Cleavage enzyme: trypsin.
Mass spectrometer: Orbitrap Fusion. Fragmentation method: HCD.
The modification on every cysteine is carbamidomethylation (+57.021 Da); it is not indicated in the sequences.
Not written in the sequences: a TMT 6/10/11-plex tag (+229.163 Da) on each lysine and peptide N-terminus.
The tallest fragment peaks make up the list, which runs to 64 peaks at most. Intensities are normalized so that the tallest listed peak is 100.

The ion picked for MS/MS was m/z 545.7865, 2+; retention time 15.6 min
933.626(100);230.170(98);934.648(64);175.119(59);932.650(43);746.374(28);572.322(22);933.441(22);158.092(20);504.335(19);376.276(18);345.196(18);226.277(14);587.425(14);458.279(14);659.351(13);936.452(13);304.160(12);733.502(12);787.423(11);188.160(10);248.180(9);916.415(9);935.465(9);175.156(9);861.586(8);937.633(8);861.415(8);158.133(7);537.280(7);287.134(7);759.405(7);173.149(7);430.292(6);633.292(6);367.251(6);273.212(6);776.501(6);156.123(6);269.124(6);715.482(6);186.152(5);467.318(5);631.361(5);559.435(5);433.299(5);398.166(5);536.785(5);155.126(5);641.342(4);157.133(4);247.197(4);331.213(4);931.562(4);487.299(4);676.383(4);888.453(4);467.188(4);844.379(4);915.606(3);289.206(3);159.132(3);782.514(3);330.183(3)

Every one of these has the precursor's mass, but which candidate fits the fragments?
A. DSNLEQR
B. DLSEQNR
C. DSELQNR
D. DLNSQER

D - DLNSQER.

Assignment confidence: near certain, 99%
Fragment matches:
- 175.12: y1
- 304.16: y2
- 633.29: y5
- 746.37: y6
- 345.20: b1
- 458.28: b2
- 572.32: b3
- 659.35: b4
- 158.09: y1-NH3
- 287.13: y2-NH3
- 641.34: b4-H2O
- 631.36: a4
- 536.79: prec-H2O²⁺
- 230.17: intact tag